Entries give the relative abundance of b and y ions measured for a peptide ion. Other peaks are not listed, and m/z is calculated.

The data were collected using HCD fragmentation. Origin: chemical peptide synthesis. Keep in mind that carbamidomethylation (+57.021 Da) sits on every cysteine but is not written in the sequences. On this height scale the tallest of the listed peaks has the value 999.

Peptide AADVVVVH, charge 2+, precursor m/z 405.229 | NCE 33
143.081 ... 310 (b2)
156.077 ... 999 (y1)
255.145 ... 410 (y2)
258.108 ... 240 (b3)
354.214 ... 160 (y3)
453.282 ... 190 (y4)
552.350 ... 60 (y5)
667.377 ... 100 (y6)
738.414 ... 10 (y7)

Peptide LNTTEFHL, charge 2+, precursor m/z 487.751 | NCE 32
132.102 ... 130 (y1)
228.134 ... 470 (b2)
269.161 ... 999 (y2)
329.182 ... 60 (b3)
416.229 ... 370 (y3)
422.203 ... 190 (b7(2+))
545.272 ... 300 (y4)
646.320 ... 360 (y5)
747.367 ... 619 (y6)
843.400 ... 150 (b7)
861.410 ... 380 (y7)

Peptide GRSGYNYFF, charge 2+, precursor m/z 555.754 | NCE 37
166.086 ... 390 (y1)
214.130 ... 30 (b2)
301.162 ... 10 (b3)
313.155 ... 180 (y2)
318.148 ... 20 (b6(2+))
358.183 ... 20 (b4)
399.680 ... 30 (b7(2+))
476.218 ... 50 (y3)
521.247 ... 100 (b5)
590.261 ... 10 (y4)
635.290 ... 999 (b6)
753.324 ... 40 (y5)
798.353 ... 589 (b7)
945.421 ... 80 (b8)

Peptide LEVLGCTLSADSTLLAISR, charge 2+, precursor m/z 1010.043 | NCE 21
175.119 ... 80 (y1)
243.134 ... 160 (b2)
262.151 ... 559 (y2)
342.202 ... 420 (b3)
375.235 ... 360 (y3)
446.272 ... 490 (y4)
455.286 ... 230 (b4)
512.308 ... 130 (b5)
559.356 ... 260 (y5)
672.339 ... 220 (b6)
672.440 ... 70 (y6)
754.393 ... 30 (y14(2+))
782.904 ... 40 (y15(2+))
839.446 ... 529 (y16(2+))
860.520 ... 190 (y8)
886.470 ... 380 (b8)
888.980 ... 500 (y17(2+))
953.501 ... 50 (y18(2+))
973.502 ... 230 (b9)
975.547 ... 430 (y9)
1044.539 ... 110 (b10)
1046.584 ... 480 (y10)
1133.616 ... 999 (y11)
1159.566 ... 110 (b11)
1246.700 ... 370 (y12)
1347.748 ... 390 (y13)
1460.730 ... 70 (b14)
1507.778 ... 200 (y14)
1564.800 ... 569 (y15)
1573.814 ... 110 (b15)
1644.851 ... 110 (b16)
1677.884 ... 100 (y16)
1757.935 ... 120 (b17)
1776.952 ... 10 (y17)

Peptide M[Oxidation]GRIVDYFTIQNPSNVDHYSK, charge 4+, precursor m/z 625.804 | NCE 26
147.113 ... 190 (y1)
234.145 ... 90 (y2)
287.163 ... 30 (b5(2+))
344.676 ... 120 (b6(2+))
397.208 ... 80 (y3)
426.208 ... 240 (b7(2+))
430.202 ... 30 (y11(3+))
431.706 ... 40 (y7(2+))
467.897 ... 60 (y12(3+))
474.249 ... 90 (b4)
499.742 ... 120 (b8(2+))
501.579 ... 70 (y13(3+))
523.749 ... 549 (y9(2+))
534.267 ... 130 (y4)
550.266 ... 210 (b9(2+))
550.602 ... 80 (y14(3+))
573.318 ... 100 (b5)
580.770 ... 450 (y10(2+))
644.799 ... 539 (y11(2+))
649.294 ... 200 (y5)
688.345 ... 809 (b6)
701.341 ... 500 (y12(2+))
748.362 ... 130 (y6)
751.865 ... 999 (y13(2+))
776.385 ... 40 (b13(2+))
825.400 ... 390 (y14(2+))
851.408 ... 979 (b7)
862.405 ... 180 (y7)
906.931 ... 70 (y15(2+))
949.437 ... 80 (y8)
964.445 ... 50 (y16(2+))
998.476 ... 250 (b8)
1046.490 ... 569 (y9)
1099.524 ... 200 (b9)
1160.533 ... 190 (y10)
1212.608 ... 40 (b10)